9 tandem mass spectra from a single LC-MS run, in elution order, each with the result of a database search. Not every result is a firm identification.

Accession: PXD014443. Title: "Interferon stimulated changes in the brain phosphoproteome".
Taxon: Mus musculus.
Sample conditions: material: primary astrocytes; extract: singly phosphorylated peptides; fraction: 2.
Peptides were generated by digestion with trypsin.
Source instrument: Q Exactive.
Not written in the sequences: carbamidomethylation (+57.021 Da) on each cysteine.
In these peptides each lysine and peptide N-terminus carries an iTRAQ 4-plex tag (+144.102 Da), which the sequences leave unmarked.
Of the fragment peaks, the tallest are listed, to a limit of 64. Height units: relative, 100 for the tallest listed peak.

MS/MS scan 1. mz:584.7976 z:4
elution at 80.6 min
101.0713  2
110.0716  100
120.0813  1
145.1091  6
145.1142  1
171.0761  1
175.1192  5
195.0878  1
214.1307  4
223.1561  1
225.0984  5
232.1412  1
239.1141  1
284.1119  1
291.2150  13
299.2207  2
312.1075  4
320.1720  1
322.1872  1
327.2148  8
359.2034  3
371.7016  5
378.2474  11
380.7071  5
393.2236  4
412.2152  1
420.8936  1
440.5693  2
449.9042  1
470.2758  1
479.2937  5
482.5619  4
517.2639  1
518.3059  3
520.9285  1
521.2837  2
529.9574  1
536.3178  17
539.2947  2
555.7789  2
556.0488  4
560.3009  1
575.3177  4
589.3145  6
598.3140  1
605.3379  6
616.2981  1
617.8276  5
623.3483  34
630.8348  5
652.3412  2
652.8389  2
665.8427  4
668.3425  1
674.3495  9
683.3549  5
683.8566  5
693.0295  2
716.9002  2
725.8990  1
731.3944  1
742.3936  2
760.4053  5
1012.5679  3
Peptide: S(ph)LPDRTPFHTSLHSGTSK, probability 95%
Cleavages seen: 7 of 17 | Order taken from the database: L2-L12
Explained peaks:
291.2150  y1 +K
378.2474  y2 +S
479.2937  y3 +T
536.3178  y4 +G
623.3483  y5 +S
760.4053  y6 +H
380.7071  y6(2+)
312.1075  b1 +S(ph)
518.3059  y4-H2O
605.3379  y5-H2O
742.3936  y6-H2O
371.7016  y6-H2O(2+)
327.2148  b2-H3PO4
539.2947  b4-H3PO4
589.3145  b9-H3PO4(2+)
683.3549  b11-H3PO4(2+)
284.1119  a1
560.3009  parent-H3PO4(4+)
225.0984  HS internal
239.1141  HT internal
110.0716  imm H
120.0813  imm F
145.1091  cleaved tag
683.8566  b11-H3PO4(2+) M+1

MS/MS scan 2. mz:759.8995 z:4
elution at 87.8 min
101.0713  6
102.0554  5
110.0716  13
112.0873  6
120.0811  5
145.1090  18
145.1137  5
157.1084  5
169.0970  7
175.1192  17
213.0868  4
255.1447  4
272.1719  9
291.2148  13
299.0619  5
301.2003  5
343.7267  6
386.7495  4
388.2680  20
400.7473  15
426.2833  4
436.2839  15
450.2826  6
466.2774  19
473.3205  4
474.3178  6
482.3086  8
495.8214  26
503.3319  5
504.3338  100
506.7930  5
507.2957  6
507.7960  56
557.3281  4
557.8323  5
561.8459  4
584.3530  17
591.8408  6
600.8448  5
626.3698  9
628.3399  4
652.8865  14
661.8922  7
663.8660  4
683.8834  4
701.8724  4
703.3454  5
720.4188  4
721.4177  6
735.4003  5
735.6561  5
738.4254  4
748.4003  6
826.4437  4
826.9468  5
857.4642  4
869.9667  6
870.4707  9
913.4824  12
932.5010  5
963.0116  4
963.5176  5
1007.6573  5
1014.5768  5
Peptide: LS(ph)KSNVDVSSGVEDEDPKRPLPR, probability 50%; alternatively LSKS(ph)NVDVSSGVEDEDPKRPLPR, probability 45%
Positional isomers that this scan does not fully resolve.
Explained peaks under the best match:
175.1192  y1 +R
272.1719  y2 +P
482.3086  y4 +PL
1007.6573  y7 +PKR
504.3338  y7(2+)
561.8459  y8(2+) +D
626.3698  y9(2+) +E
683.8834  y10(2+) +D
748.4003  y11(2+) +E
826.4437  y13(2+) +GV
869.9667  y14(2+) +S
913.4824  y15(2+) +S
963.0116  y16(2+) +V
157.1084  y1-H2O
255.1447  y2-NH3
495.8214  y7-NH3(2+)
343.7267  b4-H3PO4(2+)
400.7473  b5-H3PO4(2+)
450.2826  b6-H3PO4(2+)
1014.5768  b7-H3PO4
507.7960  b7-H3PO4(2+)
557.3281  b8-H3PO4(2+)
600.8448  b9-H3PO4(2+)
735.4003  parent-H3PO4(4+)
213.0868  DP internal
102.0554  imm E
112.0873  imm R-NH3
145.1090  cleaved tag
557.8323  b8-H3PO4(2+) M+1
735.6561  parent-H3PO4(4+) M+1
826.9468  y13(2+) M+1
870.4707  y14(2+) M+1
963.5176  y16(2+) M+1

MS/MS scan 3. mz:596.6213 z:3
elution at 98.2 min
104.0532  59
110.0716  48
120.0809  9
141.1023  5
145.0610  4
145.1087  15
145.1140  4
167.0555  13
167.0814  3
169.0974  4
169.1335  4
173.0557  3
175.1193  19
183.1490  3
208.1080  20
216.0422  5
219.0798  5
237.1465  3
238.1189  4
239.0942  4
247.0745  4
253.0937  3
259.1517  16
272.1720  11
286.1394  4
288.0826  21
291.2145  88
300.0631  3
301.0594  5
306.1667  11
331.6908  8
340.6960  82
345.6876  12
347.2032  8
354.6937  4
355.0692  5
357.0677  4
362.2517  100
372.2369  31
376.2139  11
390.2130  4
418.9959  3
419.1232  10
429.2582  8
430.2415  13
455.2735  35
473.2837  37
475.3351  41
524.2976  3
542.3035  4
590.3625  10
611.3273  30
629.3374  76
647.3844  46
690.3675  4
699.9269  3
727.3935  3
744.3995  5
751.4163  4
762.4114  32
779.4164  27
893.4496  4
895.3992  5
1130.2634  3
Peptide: NIS(ph)KS(ph)M(ox)GMLAK, probability 55%; alternatively NIS(ph)KS(ph)MGM(ox)LAK, probability 35%
Positional isomers that this scan does not fully resolve.
Explained peaks under the best match:
291.2145  y1 +K
362.2517  y2 +A
475.3351  y3 +L
259.1517  b1 +N
372.2369  b2 +I
104.0532  imm M
145.1087  cleaved tag

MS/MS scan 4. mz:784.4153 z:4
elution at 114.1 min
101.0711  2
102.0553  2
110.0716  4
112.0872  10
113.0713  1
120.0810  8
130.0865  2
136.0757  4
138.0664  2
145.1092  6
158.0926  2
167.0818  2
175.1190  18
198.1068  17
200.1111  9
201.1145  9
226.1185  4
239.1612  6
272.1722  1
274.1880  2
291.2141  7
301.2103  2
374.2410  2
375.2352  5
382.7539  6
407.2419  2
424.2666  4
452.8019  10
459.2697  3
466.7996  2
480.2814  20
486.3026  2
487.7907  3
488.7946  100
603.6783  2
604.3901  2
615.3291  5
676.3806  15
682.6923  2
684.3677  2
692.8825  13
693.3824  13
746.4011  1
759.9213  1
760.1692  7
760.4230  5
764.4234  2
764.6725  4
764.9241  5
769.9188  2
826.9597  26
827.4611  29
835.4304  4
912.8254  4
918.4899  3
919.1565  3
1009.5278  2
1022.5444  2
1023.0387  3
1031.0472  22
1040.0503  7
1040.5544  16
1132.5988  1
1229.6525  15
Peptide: RPLPRPDPQGGS(ph)PGLRPPISPFSETVR, probability 99%
Cleavages seen: 11 of 26 | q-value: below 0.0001 | Order taken from the database: P2-R5, P6-D7, P8-S12, P13-L15, P18-S20, P21-E24
Explained peaks:
175.1190  y1 +R
274.1880  y2 +V
375.2352  y3 +T
835.4304  y7
1132.5988  y10 +PIS
1229.6525  y11 +P
615.3291  y11(2+)
693.3824  y12(2+) +R
826.9597  y15(2+) +PGL
301.2103  b1 +R
382.7539  b5(2+)
488.7946  b7(2+) +PD
158.0926  y1-NH3
918.4899  y18-H3PO4(2+)
1031.0472  y20-H3PO4(2+)
374.2410  b5-NH3(2+)
480.2814  b7-NH3(2+)
692.8825  b12-H3PO4(2+)
769.9188  b14-H3PO4(2+)
759.9213  parent-H3PO4(4+)
226.1185  PQ internal
424.2666  PGLR internal
676.3806  PLPRPD internal
101.0711  imm Q
102.0553  imm E
112.0872  imm R-NH3
120.0810  imm F
145.1092  cleaved tag
827.4611  y15(2+) M+1

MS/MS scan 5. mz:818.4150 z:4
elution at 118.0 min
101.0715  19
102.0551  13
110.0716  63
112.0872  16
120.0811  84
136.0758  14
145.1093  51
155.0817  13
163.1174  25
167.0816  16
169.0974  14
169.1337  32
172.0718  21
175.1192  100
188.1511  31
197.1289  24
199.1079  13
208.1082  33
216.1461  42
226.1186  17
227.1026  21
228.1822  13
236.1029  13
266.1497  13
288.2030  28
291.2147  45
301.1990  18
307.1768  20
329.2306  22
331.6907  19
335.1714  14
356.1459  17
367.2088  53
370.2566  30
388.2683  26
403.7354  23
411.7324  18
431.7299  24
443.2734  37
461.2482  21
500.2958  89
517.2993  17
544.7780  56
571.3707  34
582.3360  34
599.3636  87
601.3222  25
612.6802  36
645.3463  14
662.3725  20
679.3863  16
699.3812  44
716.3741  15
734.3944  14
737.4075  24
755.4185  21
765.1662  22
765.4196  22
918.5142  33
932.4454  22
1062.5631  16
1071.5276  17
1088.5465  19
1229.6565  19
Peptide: ALNGVSS(ph)PVSSNPKS(ph)PVLPEEAPFSRR, probability 65%; alternatively ALNGVS(ph)SPVSSNPKS(ph)PVLPEEAPFSRR, probability 15%
Positional isomers that this scan does not fully resolve.
Explained peaks under the best match:
175.1192  y1 +R
662.3725  y5
331.6907  y5(2+)
367.2088  y6(2+) +A
431.7299  y7(2+) +E
1088.5465  y9 +PE
544.7780  y9(2+)
601.3222  y10(2+) +L
699.3812  y12(2+) +PV
216.1461  b1 +A
329.2306  b2 +L
443.2734  b3 +N
500.2958  b4 +G
599.3636  b5 +V
1071.5276  y9-NH3
918.5142  y15-H3PO4(2+)
1062.5631  y18-H3PO4(2+)
582.3360  b5-NH3
755.4185  b7-H3PO4
188.1511  a1
571.3707  a5
169.0974  AP internal
169.1337  PV-CO internal
172.0718  NG internal
197.1289  PV internal
199.1079  PE-CO internal
227.1026  PE internal
356.1459  PEE internal
370.2566  PK internal
102.0551  imm E
112.0872  imm R-NH3
120.0811  imm F
145.1093  cleaved tag

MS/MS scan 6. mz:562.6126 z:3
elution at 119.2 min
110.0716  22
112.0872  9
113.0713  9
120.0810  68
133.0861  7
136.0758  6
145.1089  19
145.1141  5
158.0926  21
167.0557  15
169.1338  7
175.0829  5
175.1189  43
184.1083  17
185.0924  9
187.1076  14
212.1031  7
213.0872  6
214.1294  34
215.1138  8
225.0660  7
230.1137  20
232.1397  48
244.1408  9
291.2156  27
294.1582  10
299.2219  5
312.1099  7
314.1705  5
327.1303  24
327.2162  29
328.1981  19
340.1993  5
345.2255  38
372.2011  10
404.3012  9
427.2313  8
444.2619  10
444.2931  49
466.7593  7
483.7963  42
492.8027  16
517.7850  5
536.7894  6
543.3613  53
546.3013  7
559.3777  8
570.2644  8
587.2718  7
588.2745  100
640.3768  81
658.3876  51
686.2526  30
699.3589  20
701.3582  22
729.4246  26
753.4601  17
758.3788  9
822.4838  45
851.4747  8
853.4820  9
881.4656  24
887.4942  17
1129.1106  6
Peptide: S(ph)ASTDLGTADVVLGR, probability 85%; alternatively SAS(ph)TDLGTADVVLGR, probability 10%
Positional isomers that this scan does not fully resolve.
Cleavages seen: 10 of 14 | Order taken from the database: A2-D5, G7-T8
Explained peaks under the best match:
175.1189  y1 +R
232.1397  y2 +G
345.2255  y3 +L
444.2931  y4 +V
543.3613  y5 +V
658.3876  y6 +D
729.4246  y7 +A
887.4942  y9 +GT
312.1099  b1 +S(ph)
686.2526  b5
158.0926  y1-NH3
214.1294  y2-H2O
215.1138  y2-NH3
327.2162  y3-H2O
328.1981  y3-NH3
640.3768  y6-H2O
372.2011  b3-H3PO4
588.2745  b5-H3PO4
701.3582  b6-H3PO4
758.3788  b7-H3PO4
212.1031  GTA-H2O internal
230.1137  GTA internal
314.1705  DVV internal
112.0872  imm R-NH3
145.1089  cleaved tag

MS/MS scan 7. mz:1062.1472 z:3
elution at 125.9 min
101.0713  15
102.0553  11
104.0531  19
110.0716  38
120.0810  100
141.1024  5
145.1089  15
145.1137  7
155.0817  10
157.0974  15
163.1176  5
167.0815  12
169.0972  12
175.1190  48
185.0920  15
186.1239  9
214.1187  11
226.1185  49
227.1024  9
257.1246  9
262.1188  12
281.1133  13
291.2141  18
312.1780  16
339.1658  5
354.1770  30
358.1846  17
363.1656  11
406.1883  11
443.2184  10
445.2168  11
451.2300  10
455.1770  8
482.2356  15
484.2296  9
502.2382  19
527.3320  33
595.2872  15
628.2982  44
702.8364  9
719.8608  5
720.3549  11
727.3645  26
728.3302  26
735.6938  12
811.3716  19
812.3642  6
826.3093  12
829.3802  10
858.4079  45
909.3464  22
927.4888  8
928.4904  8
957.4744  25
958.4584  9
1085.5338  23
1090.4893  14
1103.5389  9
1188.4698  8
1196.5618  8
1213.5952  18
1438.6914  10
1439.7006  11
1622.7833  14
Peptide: SGS(ph)SGPETFNVGSMPSPQQQVMVGQMHR, probability 50%; alternatively S(ph)GSSGPETFNVGSMPSPQQQVMVGQMHR, probability 30%; alternatively SGSS(ph)GPETFNVGSMPSPQQQVMVGQMHR, probability 20%
Positional isomers that this scan does not fully resolve.
Explained peaks under the best match:
175.1190  y1 +R
312.1780  y2 +H
443.2184  y3 +M
628.2982  y5 +GQ
727.3645  y6 +V
858.4079  y7 +M
957.4744  y8 +V
1085.5338  y9 +Q
1213.5952  y10 +Q
1438.6914  y12 +PQ
719.8608  y12(2+)
1622.7833  y14 +PS
826.3093  b7
1188.4698  b10 +TFN
1196.5618  y10-NH3
358.1846  b3-H3PO4
445.2168  b4-H3PO4
502.2382  b5-H3PO4
728.3302  b7-H3PO4
829.3802  b8-H3PO4
909.3464  b8-H2O
1090.4893  b10-H3PO4
155.0817  GP internal
157.0974  VG internal
167.0815  PS-H2O internal
185.0920  PS internal
186.1239  NV-CO internal
214.1187  NV internal
226.1185  PQ internal
227.1024  PE internal
257.1246  QQ internal
262.1188  FN internal
354.1770  PQQ internal
363.1656  TFN internal
482.2356  PQQQ internal
101.0713  imm Q
102.0553  imm E
104.0531  imm M
110.0716  imm H
120.0810  imm F
145.1089  cleaved tag
1439.7006  y12 M+1

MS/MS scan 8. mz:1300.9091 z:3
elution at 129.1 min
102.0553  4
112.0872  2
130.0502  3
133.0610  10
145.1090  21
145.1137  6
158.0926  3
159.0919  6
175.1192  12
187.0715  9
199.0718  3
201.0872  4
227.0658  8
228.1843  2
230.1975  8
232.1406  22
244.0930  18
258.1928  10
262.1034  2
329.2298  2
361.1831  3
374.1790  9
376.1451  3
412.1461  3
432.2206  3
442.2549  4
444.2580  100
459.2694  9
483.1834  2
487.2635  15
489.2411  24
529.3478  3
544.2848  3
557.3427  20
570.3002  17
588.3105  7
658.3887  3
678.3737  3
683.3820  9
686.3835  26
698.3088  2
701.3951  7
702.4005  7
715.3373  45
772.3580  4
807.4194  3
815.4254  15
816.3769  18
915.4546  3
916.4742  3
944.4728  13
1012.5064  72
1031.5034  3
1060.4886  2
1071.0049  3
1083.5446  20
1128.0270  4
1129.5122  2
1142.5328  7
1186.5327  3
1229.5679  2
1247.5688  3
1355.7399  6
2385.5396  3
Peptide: LADLEEESESWDNS(ph)EAEEEEKAPVTPEGAEGR, probability 98%
Cleavages seen: 20 of 31 | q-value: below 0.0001 | Order taken from the database: E9-S10, W11-E18, V24-T25, P26-E27
Explained peaks:
175.1192  y1 +R
232.1406  y2 +G
361.1831  y3 +E
432.2206  y4 +A
489.2411  y5 +G
715.3373  y7 +PE
915.4546  y9 +VT
1012.5064  y10 +P
1083.5446  y11 +A
1355.7399  y12 +K
678.3737  y12(2+)
807.4194  y14(2+) +EE
258.1928  b1 +L
329.2298  b2 +A
444.2580  b3 +D
557.3427  b4 +L
686.3835  b5 +E
815.4254  b6 +E
944.4728  b7 +E
1031.5034  b8 +S
1247.5688  b10 +ES
158.0926  y1-NH3
698.3088  y7-NH3
1071.0049  y19-H3PO4(2+)
1128.0270  y20-H3PO4(2+)
1142.5328  b9-H2O
1229.5679  b10-H2O
230.1975  a1
529.3478  a4
658.3887  a5
916.4742  a7
187.0715  AD internal
201.0872  EA internal
102.0553  imm E
112.0872  imm R-NH3
159.0919  imm W
145.1090  cleaved tag

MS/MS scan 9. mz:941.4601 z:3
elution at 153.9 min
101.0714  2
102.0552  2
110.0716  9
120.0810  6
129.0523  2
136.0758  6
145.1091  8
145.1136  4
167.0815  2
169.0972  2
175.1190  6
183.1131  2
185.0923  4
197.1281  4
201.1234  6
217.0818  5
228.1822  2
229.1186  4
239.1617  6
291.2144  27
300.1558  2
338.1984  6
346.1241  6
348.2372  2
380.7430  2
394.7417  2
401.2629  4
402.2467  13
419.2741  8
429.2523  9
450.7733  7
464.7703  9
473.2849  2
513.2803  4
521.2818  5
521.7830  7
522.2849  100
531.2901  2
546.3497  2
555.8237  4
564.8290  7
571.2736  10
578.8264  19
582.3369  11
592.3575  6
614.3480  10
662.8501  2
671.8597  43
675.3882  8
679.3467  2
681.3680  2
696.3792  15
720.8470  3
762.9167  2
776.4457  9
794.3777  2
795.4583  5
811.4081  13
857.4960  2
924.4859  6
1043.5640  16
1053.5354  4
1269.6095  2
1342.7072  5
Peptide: EKEIS(ph)ADLADLSEELDNYQK, probability 99%
Cleavages seen: 13 of 19 | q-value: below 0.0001 | Order taken from the database: E1-K2, S5-D7, L8-D10, S12-E13
Explained peaks:
291.2144  y1 +K
419.2741  y2 +Q
582.3369  y3 +Y
696.3792  y4 +N
811.4081  y5 +D
924.4859  y6 +L
1053.5354  y7 +E
1269.6095  y9 +SE
546.3497  b2 +EK
675.3882  b3 +E
338.1984  b3(2+)
394.7417  b4(2+) +I
571.2736  b7(2+) +S(ph)AD
720.8470  b10(2+) +LAD
401.2629  y2-H2O
402.2467  y2-NH3
679.3467  y4-NH3
794.3777  y5-NH3
857.4960  b5-H3PO4
429.2523  b5-H3PO4(2+)
464.7703  b6-H3PO4(2+)
1043.5640  b7-H3PO4
522.2849  b7-H3PO4(2+)
578.8264  b8-H3PO4(2+)
614.3480  b9-H3PO4(2+)
1342.7072  b10-H3PO4
671.8597  b10-H3PO4(2+)
183.1131  LS-H2O internal
201.1234  LS internal
217.0818  SE internal
229.1186  DL internal
300.1558  ADL internal
346.1241  SEE internal
101.0714  imm Q
102.0552  imm E
136.0758  imm Y
145.1091  cleaved tag